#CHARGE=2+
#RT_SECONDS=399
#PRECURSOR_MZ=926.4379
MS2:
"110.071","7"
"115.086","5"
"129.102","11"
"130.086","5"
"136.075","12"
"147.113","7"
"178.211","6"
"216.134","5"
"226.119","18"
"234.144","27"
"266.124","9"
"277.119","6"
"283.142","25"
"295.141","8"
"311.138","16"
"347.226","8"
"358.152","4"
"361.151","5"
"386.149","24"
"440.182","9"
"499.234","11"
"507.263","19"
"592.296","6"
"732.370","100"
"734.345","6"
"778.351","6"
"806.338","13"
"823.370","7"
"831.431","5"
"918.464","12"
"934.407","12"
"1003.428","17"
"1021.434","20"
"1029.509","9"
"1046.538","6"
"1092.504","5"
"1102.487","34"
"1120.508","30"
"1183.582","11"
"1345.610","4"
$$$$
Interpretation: YFETQHQSVPQC(cam)LSK - 99%
Mass error: -0.5 ppm | Explained intensity: 93% | Cleavages seen: 11 of 14 | Order not shown by the fragments: Y1-F2, T4-Q5, P10-Q11
Identified fragments: 147.113 -> y1+, 234.144 -> y2+, 347.226 -> y3+, 507.263 -> y4+, 732.370 -> y6+, 831.431 -> y7+, 918.464 -> y8+, 1046.538 -> y9+, 1183.582 -> y10+, 592.296 -> y10++, 311.138 -> b2+, 440.182 -> b3+, 806.338 -> b6+, 934.407 -> b7+, 1021.434 -> b8+, 1120.508 -> b9+, 1345.610 -> b11+, 129.102 -> y1-H2O+, 130.086 -> y1-NH3+, 216.134 -> y2-H2O+, 1029.509 -> y9-NH3+, 1003.428 -> b8-H2O+, 1102.487 -> b9-H2O+, 283.142 -> a2+, 778.351 -> a6+, 1092.504 -> a9+, 226.119 -> PQ internal, 266.124 -> QH internal, 277.119 -> FE internal, 361.151 -> C(cam)LS internal, 386.149 -> PQC(cam) internal, 499.234 -> PQC(cam)L internal, 110.071 -> immonium H, 136.075 -> immonium Y

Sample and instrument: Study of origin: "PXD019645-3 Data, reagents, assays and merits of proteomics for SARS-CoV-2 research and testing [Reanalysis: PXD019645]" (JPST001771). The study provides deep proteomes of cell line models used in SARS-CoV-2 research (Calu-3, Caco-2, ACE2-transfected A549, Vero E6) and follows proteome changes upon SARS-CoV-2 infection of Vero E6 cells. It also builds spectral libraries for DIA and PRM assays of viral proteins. Sample conditions: material: cells. Digest: trypsin. Acquired on Orbitrap Fusion Lumos.